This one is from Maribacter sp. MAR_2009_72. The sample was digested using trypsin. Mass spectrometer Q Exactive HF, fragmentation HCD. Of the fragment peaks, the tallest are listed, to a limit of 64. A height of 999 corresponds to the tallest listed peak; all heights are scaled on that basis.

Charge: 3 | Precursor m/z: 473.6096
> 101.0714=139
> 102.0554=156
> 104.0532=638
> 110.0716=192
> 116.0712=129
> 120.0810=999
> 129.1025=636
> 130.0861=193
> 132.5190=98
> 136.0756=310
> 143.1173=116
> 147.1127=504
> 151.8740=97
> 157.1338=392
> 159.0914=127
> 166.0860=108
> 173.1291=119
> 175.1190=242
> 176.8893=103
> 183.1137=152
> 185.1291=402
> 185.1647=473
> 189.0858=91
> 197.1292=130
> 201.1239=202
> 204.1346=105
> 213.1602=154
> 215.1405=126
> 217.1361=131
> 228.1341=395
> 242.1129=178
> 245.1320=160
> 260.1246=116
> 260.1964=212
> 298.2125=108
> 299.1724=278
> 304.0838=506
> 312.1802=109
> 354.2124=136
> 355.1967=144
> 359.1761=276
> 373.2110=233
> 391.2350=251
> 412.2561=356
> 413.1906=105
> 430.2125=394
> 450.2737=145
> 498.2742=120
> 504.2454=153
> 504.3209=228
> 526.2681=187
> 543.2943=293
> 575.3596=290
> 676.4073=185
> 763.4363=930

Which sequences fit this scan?
1) LALNMISTALMIK (secure)

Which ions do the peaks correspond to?
104.0532 imm. M
129.1025 y1-H2O
130.0861 y1-NH3
147.1127 y1
157.1338 a2
185.1291 b2
242.1129 int(STA-H2O)
260.1246 int(STA)
260.1964 y2
298.2125 b3
299.1724 int(ALN)
359.1761 int(LNM)
373.2110 int(ISTA)
391.2350 y3
412.2561 b4
430.2125 int(ALNM)
504.3209 y4
526.2681 b5-NH3
543.2943 b5
575.3596 y5
676.4073 y6
763.4363 y7

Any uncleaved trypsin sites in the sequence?
No site was missed.